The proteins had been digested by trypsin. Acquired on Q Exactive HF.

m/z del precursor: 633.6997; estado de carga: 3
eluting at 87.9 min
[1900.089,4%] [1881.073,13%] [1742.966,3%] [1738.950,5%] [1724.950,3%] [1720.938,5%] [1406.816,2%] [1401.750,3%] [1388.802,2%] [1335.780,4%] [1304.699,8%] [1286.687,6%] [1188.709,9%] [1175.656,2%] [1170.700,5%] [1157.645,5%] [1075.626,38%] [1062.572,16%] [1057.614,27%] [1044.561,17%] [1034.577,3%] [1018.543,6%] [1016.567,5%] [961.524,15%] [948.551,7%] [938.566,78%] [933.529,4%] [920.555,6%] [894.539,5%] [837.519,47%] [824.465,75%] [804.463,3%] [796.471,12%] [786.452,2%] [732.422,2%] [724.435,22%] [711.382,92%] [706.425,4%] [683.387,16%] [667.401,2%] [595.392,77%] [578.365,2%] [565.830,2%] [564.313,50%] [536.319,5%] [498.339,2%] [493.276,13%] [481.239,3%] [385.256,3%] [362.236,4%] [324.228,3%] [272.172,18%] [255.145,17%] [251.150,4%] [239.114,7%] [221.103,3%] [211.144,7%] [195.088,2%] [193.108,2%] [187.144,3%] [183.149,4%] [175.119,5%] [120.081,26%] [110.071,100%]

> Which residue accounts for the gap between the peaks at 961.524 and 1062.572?
The two peaks differ by 101.048; this matches threonine (T), residue mass 101.048.

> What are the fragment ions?
175.119 y1 +R, 272.172 y2 +P, 385.256 y3 +I, 498.339 y4 +L, 595.392 y5 +P, 724.435 y6 +E, 837.519 y7 +L, 938.566 y8 +T, 1075.626 y9 +H, 1188.709 y10 +L, 1335.780 y11 +F, 1406.816 y12 +A, 362.236 b1 +[TMTpro]-G, 493.276 b2 +M, 564.313 b3 +A, 711.382 b4 +F, 824.465 b5 +L, 961.524 b6 +H, 1062.572 b7 +T, 1175.656 b8 +L, 1304.699 b9 +E, 1401.750 b10 +P, 255.145 y2-NH3, 578.365 y5-NH3, 706.425 y6-H2O, 920.555 y8-H2O, 1057.614 y9-H2O, 1170.700 y10-H2O, 1388.802 y12-H2O, 1044.561 b7-H2O, 1157.645 b8-H2O, 1286.687 b9-H2O, 536.319 a3, 683.387 a4, 796.471 a5, 933.529 a6, 1034.577 a7, 183.149 internal-PL-CO, 211.144 internal-PL, 221.103 internal-HT-H2O, 239.114 internal-HT, 251.150 internal-LH, 324.228 internal-PLI, 481.239 internal-HTLE, 110.071 Imm-H, 120.081 Imm-F

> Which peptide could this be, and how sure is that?
- [TMTpro]-GMAFLHTLEPLIPR (0.99)

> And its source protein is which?
Scaffold protein ILK (Ilk, Q99J82), residues 304 to 317.